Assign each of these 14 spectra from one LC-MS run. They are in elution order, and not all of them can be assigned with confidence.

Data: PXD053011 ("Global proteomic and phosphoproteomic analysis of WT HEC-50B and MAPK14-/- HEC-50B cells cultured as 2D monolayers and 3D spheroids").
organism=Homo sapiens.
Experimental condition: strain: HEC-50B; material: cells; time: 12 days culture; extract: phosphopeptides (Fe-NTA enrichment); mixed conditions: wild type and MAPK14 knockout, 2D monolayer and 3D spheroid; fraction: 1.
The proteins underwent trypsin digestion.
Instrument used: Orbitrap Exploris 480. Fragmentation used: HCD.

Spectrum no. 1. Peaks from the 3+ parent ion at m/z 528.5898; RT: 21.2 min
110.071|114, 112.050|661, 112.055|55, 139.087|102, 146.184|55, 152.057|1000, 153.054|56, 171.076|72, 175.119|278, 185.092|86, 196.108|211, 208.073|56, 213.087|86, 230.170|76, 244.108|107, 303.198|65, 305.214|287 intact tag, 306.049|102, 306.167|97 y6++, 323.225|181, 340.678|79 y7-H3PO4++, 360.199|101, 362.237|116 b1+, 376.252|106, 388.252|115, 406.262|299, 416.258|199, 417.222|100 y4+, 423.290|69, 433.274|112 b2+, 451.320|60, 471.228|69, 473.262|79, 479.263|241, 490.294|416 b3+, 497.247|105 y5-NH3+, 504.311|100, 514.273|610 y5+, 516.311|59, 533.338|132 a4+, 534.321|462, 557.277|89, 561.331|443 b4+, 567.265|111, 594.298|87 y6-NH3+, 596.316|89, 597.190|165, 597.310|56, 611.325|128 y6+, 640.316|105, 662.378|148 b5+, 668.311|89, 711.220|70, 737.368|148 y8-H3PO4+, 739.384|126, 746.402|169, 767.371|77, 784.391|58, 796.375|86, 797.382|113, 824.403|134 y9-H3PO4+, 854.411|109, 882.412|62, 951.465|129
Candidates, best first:
1) [+304.2071]-GAGATSGS[+79.9663]PPAGRN - 98%
Bonds covered: 8 of 13

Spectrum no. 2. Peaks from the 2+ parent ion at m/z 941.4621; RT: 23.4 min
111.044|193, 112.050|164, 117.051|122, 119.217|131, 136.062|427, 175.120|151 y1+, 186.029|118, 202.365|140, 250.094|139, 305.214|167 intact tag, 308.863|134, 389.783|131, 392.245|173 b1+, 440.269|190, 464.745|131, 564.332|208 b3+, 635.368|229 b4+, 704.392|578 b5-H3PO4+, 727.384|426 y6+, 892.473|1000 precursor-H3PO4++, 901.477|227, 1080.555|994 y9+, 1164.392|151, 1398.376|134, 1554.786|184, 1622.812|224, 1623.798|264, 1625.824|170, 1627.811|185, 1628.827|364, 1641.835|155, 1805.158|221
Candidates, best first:
1) [+304.2071]-SATAS[+79.9663]PQQPQAQQR - 90%
Bonds covered: 6 of 13; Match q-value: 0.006

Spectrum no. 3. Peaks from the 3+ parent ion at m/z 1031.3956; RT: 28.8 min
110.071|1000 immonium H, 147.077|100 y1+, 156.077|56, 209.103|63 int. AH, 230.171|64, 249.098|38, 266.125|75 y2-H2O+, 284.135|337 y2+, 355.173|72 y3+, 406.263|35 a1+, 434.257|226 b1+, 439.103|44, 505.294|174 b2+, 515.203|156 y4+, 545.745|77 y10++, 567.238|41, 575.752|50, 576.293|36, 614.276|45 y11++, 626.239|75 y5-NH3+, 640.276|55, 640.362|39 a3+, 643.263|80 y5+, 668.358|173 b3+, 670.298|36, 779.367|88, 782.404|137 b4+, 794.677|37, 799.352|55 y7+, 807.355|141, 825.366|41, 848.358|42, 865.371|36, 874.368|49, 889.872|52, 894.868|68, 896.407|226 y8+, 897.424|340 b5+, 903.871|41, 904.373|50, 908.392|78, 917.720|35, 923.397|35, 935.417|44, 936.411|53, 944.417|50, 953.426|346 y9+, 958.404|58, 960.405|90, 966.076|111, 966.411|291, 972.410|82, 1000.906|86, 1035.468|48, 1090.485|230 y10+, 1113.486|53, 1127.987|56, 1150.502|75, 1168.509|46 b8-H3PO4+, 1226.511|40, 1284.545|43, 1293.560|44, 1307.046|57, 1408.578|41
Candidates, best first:
1) [+304.2071]-EAYNDS[+79.9663]SDEES[+79.9663]SSHHGPGVQC[+57.0215]AHQ - 20%
2) [+304.2071]-EAYNDSS[+79.9663]DEES[+79.9663]SSHHGPGVQC[+57.0215]AHQ - 15%
3) [+304.2071]-EAYNDS[+79.9663]SDEESS[+79.9663]SHHGPGVQC[+57.0215]AHQ - 15%
4) [+304.2071]-EAYNDS[+79.9663]SDEESSS[+79.9663]HHGPGVQC[+57.0215]AHQ - 15%
5) none of these - 35%

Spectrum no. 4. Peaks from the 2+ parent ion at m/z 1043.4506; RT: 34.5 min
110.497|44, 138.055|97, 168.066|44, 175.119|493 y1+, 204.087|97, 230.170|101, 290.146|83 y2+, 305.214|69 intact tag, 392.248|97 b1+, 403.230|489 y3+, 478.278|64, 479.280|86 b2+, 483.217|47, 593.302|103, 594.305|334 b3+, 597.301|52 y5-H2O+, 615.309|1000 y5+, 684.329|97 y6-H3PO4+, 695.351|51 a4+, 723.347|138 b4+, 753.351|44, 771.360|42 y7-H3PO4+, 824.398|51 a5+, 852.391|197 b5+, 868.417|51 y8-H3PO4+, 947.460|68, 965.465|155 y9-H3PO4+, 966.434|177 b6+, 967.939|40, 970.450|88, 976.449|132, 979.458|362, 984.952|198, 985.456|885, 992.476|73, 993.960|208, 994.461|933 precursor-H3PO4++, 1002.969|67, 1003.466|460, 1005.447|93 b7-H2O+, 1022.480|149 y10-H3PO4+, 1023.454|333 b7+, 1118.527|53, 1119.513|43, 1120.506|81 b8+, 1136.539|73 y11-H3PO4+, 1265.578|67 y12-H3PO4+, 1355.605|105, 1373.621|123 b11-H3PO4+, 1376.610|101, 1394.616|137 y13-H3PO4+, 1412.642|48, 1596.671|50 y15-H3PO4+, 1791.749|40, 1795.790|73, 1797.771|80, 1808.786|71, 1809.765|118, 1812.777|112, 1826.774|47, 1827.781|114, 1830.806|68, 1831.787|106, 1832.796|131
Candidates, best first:
1) [+304.2071]-SSDEENGPPSS[+79.9663]PDLDR - 98%
Bonds covered: 12 of 15

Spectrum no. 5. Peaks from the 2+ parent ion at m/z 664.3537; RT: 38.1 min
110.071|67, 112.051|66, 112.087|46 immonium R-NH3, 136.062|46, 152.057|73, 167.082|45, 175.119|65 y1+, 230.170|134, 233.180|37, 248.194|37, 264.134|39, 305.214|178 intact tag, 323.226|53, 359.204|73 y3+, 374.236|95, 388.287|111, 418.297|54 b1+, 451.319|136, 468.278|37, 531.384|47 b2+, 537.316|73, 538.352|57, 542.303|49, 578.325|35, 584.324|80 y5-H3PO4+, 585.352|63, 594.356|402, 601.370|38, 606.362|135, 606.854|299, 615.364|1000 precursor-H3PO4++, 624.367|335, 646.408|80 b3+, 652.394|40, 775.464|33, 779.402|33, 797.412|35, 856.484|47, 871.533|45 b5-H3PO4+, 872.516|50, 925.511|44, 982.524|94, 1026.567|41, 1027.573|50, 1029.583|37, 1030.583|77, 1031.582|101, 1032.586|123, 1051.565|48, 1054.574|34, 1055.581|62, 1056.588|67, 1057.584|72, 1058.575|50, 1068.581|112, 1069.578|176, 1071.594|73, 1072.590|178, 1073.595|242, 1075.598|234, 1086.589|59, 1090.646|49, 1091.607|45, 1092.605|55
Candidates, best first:
1) [+304.2071]-LLDRS[+79.9663]PSR - 90%
2) [+304.2071]-LLDRSPS[+79.9663]R - 5%
Bonds covered: 5 of 7; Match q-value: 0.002

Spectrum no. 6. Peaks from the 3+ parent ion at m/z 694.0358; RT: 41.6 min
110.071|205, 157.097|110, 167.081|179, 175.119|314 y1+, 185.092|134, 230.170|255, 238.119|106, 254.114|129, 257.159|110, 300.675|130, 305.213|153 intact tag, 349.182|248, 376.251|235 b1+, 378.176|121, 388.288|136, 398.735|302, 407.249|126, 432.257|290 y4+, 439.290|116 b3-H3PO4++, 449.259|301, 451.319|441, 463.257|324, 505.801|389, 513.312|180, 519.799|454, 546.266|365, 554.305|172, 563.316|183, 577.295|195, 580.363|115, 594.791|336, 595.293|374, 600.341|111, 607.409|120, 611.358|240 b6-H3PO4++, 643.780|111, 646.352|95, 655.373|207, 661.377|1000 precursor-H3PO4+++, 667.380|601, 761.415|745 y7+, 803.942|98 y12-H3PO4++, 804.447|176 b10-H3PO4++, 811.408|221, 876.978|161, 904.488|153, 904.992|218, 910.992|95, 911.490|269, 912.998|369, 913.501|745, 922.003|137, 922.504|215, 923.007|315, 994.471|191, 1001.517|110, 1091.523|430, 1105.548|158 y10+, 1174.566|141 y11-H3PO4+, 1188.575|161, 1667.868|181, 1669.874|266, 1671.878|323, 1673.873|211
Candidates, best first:
1) [+304.2071]-AK[+304.2071]S[+79.9663]TQDLSEGISR - 99%
Bonds covered: 5 of 12; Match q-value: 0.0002

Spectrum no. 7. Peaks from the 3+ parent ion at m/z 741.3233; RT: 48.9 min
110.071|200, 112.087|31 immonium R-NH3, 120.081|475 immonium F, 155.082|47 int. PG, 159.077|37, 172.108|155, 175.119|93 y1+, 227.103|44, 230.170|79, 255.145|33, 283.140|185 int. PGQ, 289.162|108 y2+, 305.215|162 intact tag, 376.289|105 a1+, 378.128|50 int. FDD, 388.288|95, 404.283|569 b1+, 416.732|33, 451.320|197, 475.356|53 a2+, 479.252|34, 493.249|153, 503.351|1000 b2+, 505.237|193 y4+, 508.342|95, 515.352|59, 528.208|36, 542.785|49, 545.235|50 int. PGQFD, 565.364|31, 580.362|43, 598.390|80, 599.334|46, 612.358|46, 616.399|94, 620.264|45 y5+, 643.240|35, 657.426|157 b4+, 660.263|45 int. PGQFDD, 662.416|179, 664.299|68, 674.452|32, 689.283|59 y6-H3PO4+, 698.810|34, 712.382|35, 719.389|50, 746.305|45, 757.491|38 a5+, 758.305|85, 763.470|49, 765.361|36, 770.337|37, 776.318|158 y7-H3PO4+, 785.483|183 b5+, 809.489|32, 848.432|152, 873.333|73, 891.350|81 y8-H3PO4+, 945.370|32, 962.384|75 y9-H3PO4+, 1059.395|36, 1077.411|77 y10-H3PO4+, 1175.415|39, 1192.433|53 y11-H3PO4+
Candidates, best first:
1) [+304.2071]-VVPGQFDDADSS[+79.9663]DSENR - 85%
2) [+304.2071]-VVPGQFDDADS[+79.9663]SDSENR - 15%
Bonds covered: 8 of 16

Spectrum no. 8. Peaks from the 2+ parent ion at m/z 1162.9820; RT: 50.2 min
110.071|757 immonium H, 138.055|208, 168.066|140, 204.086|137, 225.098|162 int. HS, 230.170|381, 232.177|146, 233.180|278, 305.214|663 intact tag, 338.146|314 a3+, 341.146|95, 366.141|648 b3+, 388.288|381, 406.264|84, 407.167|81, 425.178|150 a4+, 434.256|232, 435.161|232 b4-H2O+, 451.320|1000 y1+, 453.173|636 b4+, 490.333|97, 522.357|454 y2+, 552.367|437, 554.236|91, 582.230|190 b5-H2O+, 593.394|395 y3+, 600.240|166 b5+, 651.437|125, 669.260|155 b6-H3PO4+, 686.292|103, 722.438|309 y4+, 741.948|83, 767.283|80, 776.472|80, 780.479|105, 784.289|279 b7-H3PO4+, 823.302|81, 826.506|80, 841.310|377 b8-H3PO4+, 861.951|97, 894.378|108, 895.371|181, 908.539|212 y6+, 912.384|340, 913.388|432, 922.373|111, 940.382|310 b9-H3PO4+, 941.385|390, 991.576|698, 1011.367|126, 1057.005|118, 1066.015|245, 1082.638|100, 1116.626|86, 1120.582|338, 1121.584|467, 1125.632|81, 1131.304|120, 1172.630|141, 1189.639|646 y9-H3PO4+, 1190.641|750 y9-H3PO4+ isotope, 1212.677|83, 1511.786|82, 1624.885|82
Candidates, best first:
1) [+42.0106]-ADHSFS[+79.9663]DGVPS[+79.9663]DSVEAAK[+304.2071] - 95%
Bonds covered: 8 of 17; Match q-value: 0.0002

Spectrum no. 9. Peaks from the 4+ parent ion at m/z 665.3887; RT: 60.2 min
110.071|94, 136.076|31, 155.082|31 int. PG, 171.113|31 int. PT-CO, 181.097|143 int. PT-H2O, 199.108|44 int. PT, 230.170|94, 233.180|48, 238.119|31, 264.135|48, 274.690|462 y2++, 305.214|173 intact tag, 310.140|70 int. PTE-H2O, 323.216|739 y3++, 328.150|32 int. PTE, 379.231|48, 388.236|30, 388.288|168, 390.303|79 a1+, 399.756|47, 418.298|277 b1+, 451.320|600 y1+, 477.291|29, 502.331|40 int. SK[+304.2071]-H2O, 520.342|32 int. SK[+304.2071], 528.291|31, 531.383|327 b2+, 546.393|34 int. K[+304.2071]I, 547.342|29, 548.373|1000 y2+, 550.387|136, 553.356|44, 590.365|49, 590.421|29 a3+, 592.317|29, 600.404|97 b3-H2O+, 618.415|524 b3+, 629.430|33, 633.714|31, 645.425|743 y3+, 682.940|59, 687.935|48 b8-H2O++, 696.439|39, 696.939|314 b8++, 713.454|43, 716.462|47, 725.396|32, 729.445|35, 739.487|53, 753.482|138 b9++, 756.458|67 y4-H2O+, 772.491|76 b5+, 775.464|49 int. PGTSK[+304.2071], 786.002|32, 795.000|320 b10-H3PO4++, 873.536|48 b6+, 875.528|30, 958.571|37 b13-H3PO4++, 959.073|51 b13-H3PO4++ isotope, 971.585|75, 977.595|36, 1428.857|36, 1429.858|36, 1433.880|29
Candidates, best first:
1) [+304.2071]-LLSPGTSK[+304.2071]IT[+79.9663]PTEPPK[+304.2071] - 95%
Bonds covered: 10 of 15; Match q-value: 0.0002

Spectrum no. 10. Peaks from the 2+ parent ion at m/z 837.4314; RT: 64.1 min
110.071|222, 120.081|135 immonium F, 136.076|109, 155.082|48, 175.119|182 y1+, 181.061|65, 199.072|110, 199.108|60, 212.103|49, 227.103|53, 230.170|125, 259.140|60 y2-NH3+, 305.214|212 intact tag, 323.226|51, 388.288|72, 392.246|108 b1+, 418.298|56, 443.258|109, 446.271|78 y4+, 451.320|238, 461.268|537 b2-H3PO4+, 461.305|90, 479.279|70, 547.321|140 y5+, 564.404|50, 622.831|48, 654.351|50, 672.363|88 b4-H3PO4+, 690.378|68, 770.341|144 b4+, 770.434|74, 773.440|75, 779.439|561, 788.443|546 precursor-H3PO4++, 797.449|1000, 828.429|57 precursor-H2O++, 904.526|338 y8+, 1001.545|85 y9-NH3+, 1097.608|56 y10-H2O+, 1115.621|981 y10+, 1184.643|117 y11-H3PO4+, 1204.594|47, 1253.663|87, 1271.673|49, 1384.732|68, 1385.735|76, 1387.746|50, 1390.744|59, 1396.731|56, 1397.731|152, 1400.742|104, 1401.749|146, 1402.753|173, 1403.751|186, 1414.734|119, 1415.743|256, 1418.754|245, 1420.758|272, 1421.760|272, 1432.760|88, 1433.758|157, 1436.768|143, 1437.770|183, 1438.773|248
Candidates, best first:
1) [+304.2071]-SS[+79.9663]PNPFITGLTR - 99%
Bonds covered: 6 of 11

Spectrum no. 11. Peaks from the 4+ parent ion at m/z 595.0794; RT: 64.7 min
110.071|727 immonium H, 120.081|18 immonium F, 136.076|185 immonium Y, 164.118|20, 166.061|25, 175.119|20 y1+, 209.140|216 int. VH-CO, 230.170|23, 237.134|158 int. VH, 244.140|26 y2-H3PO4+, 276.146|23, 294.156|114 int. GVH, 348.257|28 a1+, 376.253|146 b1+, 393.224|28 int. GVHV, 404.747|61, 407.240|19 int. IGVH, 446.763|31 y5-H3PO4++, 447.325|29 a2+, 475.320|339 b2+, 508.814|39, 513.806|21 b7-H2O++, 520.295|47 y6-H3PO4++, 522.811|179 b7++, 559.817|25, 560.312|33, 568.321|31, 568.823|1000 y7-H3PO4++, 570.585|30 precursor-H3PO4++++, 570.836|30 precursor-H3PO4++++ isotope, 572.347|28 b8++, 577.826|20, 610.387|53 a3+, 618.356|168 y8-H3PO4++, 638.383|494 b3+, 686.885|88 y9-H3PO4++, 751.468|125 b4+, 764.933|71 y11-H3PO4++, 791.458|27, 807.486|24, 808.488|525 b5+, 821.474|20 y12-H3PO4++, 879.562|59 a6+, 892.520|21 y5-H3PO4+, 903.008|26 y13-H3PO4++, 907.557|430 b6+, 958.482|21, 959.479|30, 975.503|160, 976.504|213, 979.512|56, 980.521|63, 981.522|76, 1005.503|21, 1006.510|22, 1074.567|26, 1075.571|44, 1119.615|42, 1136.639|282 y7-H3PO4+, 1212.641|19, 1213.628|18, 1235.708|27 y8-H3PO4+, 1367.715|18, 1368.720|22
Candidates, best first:
1) [+304.2071]-AVYIGVHVPFSK[+304.2071]ES[+79.9663]R - 75%
2) [+304.2071]-AVYIGVHVPFS[+79.9663]K[+304.2071]ESR - 20%

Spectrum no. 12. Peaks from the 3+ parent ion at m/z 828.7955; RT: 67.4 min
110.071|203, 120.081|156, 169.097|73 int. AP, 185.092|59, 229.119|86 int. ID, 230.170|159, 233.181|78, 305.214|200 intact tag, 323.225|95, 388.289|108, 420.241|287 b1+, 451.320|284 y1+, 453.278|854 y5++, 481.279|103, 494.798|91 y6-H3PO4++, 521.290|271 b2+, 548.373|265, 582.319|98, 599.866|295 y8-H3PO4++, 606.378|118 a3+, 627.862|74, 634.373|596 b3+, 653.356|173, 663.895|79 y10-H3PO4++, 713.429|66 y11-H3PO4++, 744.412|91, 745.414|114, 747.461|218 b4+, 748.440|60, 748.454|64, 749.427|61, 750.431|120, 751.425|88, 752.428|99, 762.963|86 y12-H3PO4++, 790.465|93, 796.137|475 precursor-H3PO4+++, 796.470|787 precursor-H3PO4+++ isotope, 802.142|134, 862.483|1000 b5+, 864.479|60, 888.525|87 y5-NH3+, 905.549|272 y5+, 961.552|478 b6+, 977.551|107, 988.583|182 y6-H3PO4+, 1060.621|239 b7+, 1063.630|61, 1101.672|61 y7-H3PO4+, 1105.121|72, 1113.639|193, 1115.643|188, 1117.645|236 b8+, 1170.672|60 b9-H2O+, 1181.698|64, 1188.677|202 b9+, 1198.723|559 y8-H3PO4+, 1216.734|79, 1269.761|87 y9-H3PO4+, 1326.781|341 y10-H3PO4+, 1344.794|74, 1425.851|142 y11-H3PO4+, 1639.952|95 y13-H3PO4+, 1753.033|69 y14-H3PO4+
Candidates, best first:
1) [+304.2071]-DTIIDVVGAPLT[+79.9663]PNSRK[+304.2071] - 99%
Bonds covered: 11 of 16; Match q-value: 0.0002

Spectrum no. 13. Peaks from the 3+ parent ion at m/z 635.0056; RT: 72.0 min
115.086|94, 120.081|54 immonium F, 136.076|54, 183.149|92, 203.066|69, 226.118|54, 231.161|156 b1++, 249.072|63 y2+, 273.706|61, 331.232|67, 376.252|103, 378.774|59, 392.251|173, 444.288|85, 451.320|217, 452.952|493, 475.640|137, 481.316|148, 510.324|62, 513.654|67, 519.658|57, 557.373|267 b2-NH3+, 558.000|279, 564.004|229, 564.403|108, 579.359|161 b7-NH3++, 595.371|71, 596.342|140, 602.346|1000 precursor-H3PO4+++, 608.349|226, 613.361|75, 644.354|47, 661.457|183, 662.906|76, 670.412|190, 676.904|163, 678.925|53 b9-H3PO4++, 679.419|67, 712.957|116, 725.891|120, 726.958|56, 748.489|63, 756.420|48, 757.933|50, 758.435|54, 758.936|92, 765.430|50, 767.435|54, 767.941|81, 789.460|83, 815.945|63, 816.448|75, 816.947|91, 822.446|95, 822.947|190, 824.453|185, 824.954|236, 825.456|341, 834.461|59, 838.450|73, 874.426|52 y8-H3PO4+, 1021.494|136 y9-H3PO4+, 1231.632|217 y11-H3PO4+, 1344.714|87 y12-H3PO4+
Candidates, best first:
1) [+304.2071]-RLPIFSRLS[+79.9663]ISDD - 70%
2) [+304.2071]-RLPIFS[+79.9663]RLSISDD - 15%
3) [+304.2071]-RLPIFSRLSIS[+79.9663]DD - 10%

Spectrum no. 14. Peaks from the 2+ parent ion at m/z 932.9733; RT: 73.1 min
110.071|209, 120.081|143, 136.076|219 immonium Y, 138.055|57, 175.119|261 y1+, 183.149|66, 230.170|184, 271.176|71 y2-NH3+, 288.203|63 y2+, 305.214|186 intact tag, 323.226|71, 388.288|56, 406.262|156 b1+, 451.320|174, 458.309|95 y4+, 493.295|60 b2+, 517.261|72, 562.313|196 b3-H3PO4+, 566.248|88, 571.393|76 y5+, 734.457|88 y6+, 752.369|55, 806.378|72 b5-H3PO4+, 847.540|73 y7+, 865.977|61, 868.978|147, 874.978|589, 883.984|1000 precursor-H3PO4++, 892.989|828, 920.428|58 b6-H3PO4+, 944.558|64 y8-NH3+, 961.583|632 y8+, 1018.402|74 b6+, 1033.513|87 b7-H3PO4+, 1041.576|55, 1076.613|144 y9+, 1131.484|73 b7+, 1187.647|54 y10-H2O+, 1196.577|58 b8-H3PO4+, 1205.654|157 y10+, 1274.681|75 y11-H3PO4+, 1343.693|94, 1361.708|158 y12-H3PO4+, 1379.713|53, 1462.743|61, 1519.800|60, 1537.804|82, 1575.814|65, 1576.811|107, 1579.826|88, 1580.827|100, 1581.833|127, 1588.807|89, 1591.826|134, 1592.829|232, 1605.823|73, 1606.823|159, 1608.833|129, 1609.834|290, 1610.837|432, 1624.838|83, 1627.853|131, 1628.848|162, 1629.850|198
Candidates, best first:
1) [+304.2071]-TSS[+79.9663]EDNLYLAVLR - 99%
Bonds covered: 11 of 12